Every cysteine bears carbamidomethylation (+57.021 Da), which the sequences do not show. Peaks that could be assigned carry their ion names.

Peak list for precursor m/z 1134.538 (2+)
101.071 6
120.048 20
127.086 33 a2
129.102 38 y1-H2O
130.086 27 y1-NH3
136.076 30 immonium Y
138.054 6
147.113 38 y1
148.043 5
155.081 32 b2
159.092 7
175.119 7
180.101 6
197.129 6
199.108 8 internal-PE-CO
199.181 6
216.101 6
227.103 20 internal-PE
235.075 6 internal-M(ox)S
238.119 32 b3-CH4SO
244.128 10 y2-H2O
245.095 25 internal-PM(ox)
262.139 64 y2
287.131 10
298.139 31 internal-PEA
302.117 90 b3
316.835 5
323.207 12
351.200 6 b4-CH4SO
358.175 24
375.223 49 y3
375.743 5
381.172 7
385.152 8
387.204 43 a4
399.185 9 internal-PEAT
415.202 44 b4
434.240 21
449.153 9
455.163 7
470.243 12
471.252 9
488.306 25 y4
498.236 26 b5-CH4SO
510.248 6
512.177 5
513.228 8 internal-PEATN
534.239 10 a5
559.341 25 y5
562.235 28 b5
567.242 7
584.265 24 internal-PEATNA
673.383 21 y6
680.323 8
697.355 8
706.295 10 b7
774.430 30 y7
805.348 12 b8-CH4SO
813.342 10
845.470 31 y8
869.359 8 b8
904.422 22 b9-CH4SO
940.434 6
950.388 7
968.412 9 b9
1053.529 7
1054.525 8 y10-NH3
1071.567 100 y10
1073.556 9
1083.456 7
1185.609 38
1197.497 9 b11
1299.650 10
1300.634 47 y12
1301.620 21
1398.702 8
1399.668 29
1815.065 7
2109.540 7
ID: GPM(ox)IM(ox)SGYVNDPEATNALIDK, probability 0.85
PTMs: oxidation on M3 and oxidation on M5; Elemental formula: C96H154N24O35S2; Intensity explained: 73%; Cleavages seen: 16 of 20; Measured neutral mass: 2267.061 Da; Residues whose order the peaks leave open: G1-P2, S6-G7, N10-D11, P12-E13

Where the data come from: The protein sample was treated with trypsin for digestion. Measured on Q Exactive (HCD).